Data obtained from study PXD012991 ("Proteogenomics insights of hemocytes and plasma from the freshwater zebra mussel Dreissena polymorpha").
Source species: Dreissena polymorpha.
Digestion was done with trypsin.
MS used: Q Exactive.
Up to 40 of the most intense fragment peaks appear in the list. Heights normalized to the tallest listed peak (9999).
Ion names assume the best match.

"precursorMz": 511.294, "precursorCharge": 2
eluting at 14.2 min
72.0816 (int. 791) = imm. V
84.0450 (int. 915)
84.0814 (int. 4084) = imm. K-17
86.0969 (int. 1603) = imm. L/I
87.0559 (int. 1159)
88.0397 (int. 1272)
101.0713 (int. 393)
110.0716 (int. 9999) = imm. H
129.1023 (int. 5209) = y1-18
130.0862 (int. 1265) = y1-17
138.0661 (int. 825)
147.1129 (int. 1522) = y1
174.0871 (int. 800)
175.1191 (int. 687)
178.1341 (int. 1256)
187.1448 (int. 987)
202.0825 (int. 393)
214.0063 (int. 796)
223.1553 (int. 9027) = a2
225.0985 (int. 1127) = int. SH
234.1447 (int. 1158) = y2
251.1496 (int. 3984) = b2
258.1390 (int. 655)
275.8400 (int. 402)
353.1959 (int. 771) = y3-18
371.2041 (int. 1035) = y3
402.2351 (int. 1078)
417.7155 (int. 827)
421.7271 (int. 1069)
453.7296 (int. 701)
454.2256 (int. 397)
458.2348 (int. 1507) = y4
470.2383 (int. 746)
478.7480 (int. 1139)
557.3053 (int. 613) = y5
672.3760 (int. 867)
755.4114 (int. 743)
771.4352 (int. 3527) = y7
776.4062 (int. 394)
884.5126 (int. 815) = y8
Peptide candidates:
* HITLVSHSK - 99%
Modifications: none; Formula: C45H76N14O13; Theoretical neutral mass: 1020.5716 Da; Matched intensity: 72%; Backbone bonds with an ion: 7 of 8; Source protein: Pyruvate dehydrogenase E1 component subunit beta (DPMN_000470, A0A9D4MHE8); Position in protein: 236-244; Species: Dreissena polymorpha; Stretches of unproven order: T3-L4